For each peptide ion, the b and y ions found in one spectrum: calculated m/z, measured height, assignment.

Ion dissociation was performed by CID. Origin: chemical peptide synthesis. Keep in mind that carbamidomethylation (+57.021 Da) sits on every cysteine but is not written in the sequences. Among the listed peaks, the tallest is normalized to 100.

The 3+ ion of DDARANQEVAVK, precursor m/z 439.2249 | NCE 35
147.113 : 7 y1
159.113 : 3 y3^2
208.647 : 1 y4^2
229.603 : 5 b4^2
231.061 : 39 b2
246.181 : 5 y2
265.122 : 1 b5^2
302.098 : 3 b3
317.218 : 23 y3
322.143 : 11 b6^2
337.198 : 10 y6^2
386.173 : 24 b7^2
394.219 : 4 y7^2
416.287 : 49 y4
429.738 : 47 y8^2
450.694 : 18 b8^2
458.199 : 6 b4
500.228 : 9 b9^2
507.788 : 21 y9^2
529.237 : 6 b5
535.747 : 28 b10^2
543.307 : 100 y10^2
545.329 : 46 y5
585.281 : 6 b11^2
600.820 : 11 y11^2
643.279 : 6 b6
673.388 : 9 y6
771.338 : 2 b7
787.431 : 1 y7
858.468 : 3 y8
900.381 : 3 b8

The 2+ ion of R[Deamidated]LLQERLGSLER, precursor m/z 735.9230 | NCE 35
271.176 : 2 b2
304.162 : 3 y2
384.261 : 1 b3
415.746 : 8 y7^2
417.246 : 5 y3
480.267 : 1 y8^2
484.288 : 2 b8^2
504.278 : 4 y4
512.319 : 2 b4
544.296 : 4 y9^2
561.299 : 14 y5
584.346 : 1 b10^2
600.838 : 19 y10^2
641.362 : 5 b5
648.867 : 14 b11^2
657.380 : 100 y11^2
674.383 : 18 y6
797.463 : 3 b6
830.484 : 21 y7
910.547 : 3 b7
959.527 : 4 y8
967.568 : 4 b8
1054.600 : 6 b9
1087.585 : 2 y9
1167.684 : 3 b10
1200.670 : 4 y10
1296.727 : 25 b11

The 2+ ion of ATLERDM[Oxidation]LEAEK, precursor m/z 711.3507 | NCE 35
276.155 : 11 y2
286.176 : 1 b3
347.193 : 50 y3
415.219 : 5 b4
417.195 : 1 b7^2
473.737 : 4 b8^2
476.235 : 16 y4
504.245 : 32 y8^2
538.258 : 13 b9^2
568.766 : 5 y9^2
571.320 : 13 b5
573.777 : 8 b10^2
589.319 : 22 y5
625.308 : 16 y10^2
638.298 : 7 b11^2
675.832 : 9 y11^2
686.347 : 77 b6
736.355 : 39 y6
833.382 : 19 b7
851.382 : 10 y7
946.466 : 28 b8
1007.483 : 15 y8
1075.509 : 90 b9
1136.525 : 5 y9
1146.546 : 58 b10
1249.609 : 4 y10
1275.589 : 100 b11

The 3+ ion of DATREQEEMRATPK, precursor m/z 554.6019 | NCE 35
187.071 : 3 b2
244.166 : 12 y2
288.119 : 1 b3
345.213 : 1 y3
352.200 : 29 y6^2
415.686 : 2 b7^2
416.250 : 14 y4
444.220 : 3 b4
480.207 : 2 b8^2
481.242 : 3 y8^2
545.727 : 18 b9^2
572.352 : 2 y5
573.263 : 6 b5
609.793 : 4 y10^2
623.778 : 7 b10^2
659.296 : 10 b11^2
687.843 : 33 y11^2
701.321 : 26 b6
703.392 : 4 y6
709.820 : 100 b12^2
738.367 : 10 y12^2
758.346 : 20 b13^2
773.886 : 1 y13^2
830.364 : 13 b7
832.435 : 3 y7
959.406 : 24 b8
961.477 : 3 y8

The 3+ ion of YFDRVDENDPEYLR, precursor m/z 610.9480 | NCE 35
288.203 : 3 y2
311.139 : 8 b2
339.184 : 83 y5^2
341.171 : 1 b5^2
396.698 : 7 y6^2
398.685 : 4 b6^2
426.166 : 2 b3
451.266 : 18 y3
453.719 : 3 y7^2
463.206 : 3 b7^2
518.241 : 2 y8^2
520.228 : 7 b8^2
575.754 : 2 y9^2
577.741 : 84 b9^2
580.309 : 16 y4
582.267 : 3 b4
626.267 : 1 b10^2
677.362 : 100 y5
681.336 : 6 b5
690.789 : 5 b11^2
703.339 : 1 y11^2
760.852 : 28 y12^2
772.320 : 3 b12^2
792.389 : 10 y6
796.362 : 7 b6
828.862 : 1 b13^2
834.387 : 12 y13^2
906.432 : 4 y7
925.405 : 7 b7
1035.474 : 1 y8
1039.448 : 4 b8
1154.475 : 25 b9

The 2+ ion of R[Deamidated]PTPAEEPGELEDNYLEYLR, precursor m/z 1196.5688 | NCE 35
451.266 : 12 y3
580.309 : 8 y4
589.788 : 2 b11^2
653.325 : 4 b6
654.309 : 3 b12^2
693.393 : 5 y5
711.823 : 1 b13^2
768.844 : 2 b14^2
782.368 : 8 b7
805.888 : 2 y13^2
850.376 : 3 b15^2
856.456 : 81 y6
934.931 : 1 y15^2
970.499 : 31 y7
971.439 : 61 b17^2
1018.976 : 92 y17^2
1052.971 : 3 b18^2
1065.485 : 6 b10
1069.500 : 25 y18^2
1085.526 : 21 y8
1109.513 : 7 b19^2
1118.026 : 19 y19^2
1178.569 : 44 b11
1214.569 : 9 y9
1307.611 : 5 b12
1327.653 : 18 y10
1422.638 : 18 b13
1456.695 : 3 y11
1513.717 : 3 y12
1536.681 : 51 b14
1610.770 : 100 y13
1699.745 : 3 b15
1739.812 : 18 y14
1812.829 : 2 b16
1868.855 : 6 y15
1941.871 : 7 b17

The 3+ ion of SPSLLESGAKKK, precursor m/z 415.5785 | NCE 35
147.113 : 3 y1
185.092 : 27 b2
272.124 : 3 b3
275.208 : 1 y2
309.700 : 16 y6^2
374.222 : 3 y7^2
385.208 : 8 b4
403.303 : 54 y3
430.764 : 19 y8^2
474.340 : 1 y4
485.764 : 2 b10^2
487.306 : 14 y9^2
498.292 : 3 b5
531.361 : 100 y5
549.811 : 6 b11^2
579.348 : 13 y11^2
618.393 : 3 y6
627.335 : 5 b6
714.367 : 1 b7

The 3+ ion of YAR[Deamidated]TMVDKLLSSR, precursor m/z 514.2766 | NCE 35
231.637 : 1 y4^2
235.108 : 15 b2
262.151 : 2 y2
288.179 : 2 y5^2
349.183 : 32 y3
352.227 : 8 y6^2
392.193 : 10 b3
409.740 : 4 y7^2
459.274 : 6 y8^2
462.267 : 28 y4
483.739 : 1 b8^2
493.241 : 3 b4
524.795 : 8 y9^2
540.281 : 6 b9^2
575.351 : 100 y5
596.823 : 4 b10^2
624.281 : 3 b5
653.861 : 62 y11^2
689.380 : 25 y12^2
703.446 : 1 y6
723.349 : 1 b6
818.473 : 1 y7
838.376 : 3 b7
966.471 : 4 b8
1079.555 : 2 b9

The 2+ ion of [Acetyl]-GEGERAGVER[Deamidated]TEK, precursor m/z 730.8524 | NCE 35
229.082 : 1 b2
276.155 : 6 y2
286.103 : 1 b3
377.203 : 100 y3
415.146 : 2 b4
523.783 : 7 y9^2
534.288 : 18 y4
542.755 : 1 b10^2
571.247 : 11 b5
593.278 : 4 b11^2
616.815 : 31 y11^2
642.284 : 6 b6
657.800 : 3 b12^2
663.331 : 7 y5
681.336 : 2 y12^2
699.306 : 13 b7
762.399 : 2 y6
798.374 : 24 b8
819.421 : 5 y7
890.458 : 7 y8
927.417 : 47 b9
1046.559 : 1 y9
1084.502 : 9 b10
1185.549 : 8 b11
1314.592 : 19 b12

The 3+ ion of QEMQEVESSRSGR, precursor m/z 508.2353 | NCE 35
175.119 : 1 y1
258.108 : 7 b2
281.656 : 3 y5^2
319.172 : 4 y3
325.172 : 33 y6^2
389.149 : 7 b3
389.694 : 75 y7^2
439.228 : 100 y8^2
475.274 : 3 y4
503.749 : 27 y9^2
567.779 : 64 y10^2
633.299 : 62 y11^2
646.250 : 1 b5
674.794 : 2 b12^2
697.820 : 6 y12^2

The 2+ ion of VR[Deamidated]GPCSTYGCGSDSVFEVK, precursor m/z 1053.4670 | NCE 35
375.224 : 3 y3
522.292 : 11 y4
621.361 : 3 y5
708.393 : 10 y6
724.822 : 2 y13^2
759.345 : 2 b7
823.420 : 4 y7
866.359 : 2 b16^2
896.879 : 15 y16^2
910.452 : 3 y8
922.409 : 6 b8
925.390 : 100 y17^2
930.880 : 2 b17^2
967.473 : 15 y9
979.430 : 2 b9
980.414 : 2 b18^2
1003.933 : 4 y18^2
1127.504 : 6 y10
1139.461 : 2 b10
1184.525 : 31 y11
1283.514 : 1 b12
1347.589 : 18 y12
1398.541 : 5 b13
1448.636 : 8 y13
1535.668 : 8 y14
1584.642 : 5 b15
1695.699 : 2 y15
1731.710 : 3 b16
1792.752 : 3 y16
1849.773 : 16 y17
1860.753 : 3 b17
1959.821 : 2 b18

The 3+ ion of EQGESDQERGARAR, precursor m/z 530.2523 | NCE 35
175.119 : 1 y1
258.108 : 3 b2
265.662 : 2 y5^2
315.130 : 6 b3
343.712 : 23 y6^2
408.233 : 2 y7^2
444.173 : 8 b4
472.263 : 60 y8^2
473.294 : 33 y4
573.292 : 35 y10^2
637.813 : 6 y11^2
646.231 : 8 b6
666.324 : 100 y12^2
707.819 : 1 b13^2
730.353 : 2 y13^2
903.333 : 1 b8

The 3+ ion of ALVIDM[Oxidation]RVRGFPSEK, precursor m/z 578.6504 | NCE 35
185.128 : 12 b2
230.624 : 1 y4^2
276.155 : 1 y2
284.197 : 15 b3
304.158 : 1 y5^2
363.187 : 5 y3
397.281 : 5 b4
408.226 : 1 b7^2
410.719 : 10 y7^2
457.760 : 5 b8^2
460.240 : 17 y4
512.308 : 17 b5
535.811 : 14 b9^2
538.304 : 7 y9^2
564.321 : 52 b10^2
611.822 : 24 y10^2
637.856 : 4 b11^2
659.343 : 8 b6
664.330 : 7 y6
669.335 : 61 y11^2
686.382 : 8 b12^2
725.877 : 100 y12^2
729.898 : 3 b13^2
775.411 : 99 y13^2
794.419 : 12 b14^2
815.444 : 2 b7
831.953 : 3 y14^2
914.513 : 4 b8

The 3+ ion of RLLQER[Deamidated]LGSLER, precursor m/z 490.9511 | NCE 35
175.119 : 2 y1
252.642 : 2 y4^2
256.171 : 2 b4^2
270.192 : 2 b2
281.153 : 3 y5^2
304.162 : 12 y2
320.692 : 4 b5^2
337.695 : 11 y6^2
383.277 : 8 b3
399.235 : 28 b6^2
416.238 : 4 y7^2
417.246 : 12 y3
455.777 : 63 b7^2
480.759 : 3 y8^2
484.288 : 5 b8^2
504.278 : 17 y4
511.335 : 12 b4
527.804 : 4 b9^2
544.788 : 3 y9^2
561.299 : 100 y5
584.346 : 3 b10^2
601.330 : 1 y10^2
640.378 : 17 b5
648.867 : 3 b11^2
657.872 : 1 y11^2
674.383 : 31 y6
797.463 : 12 b6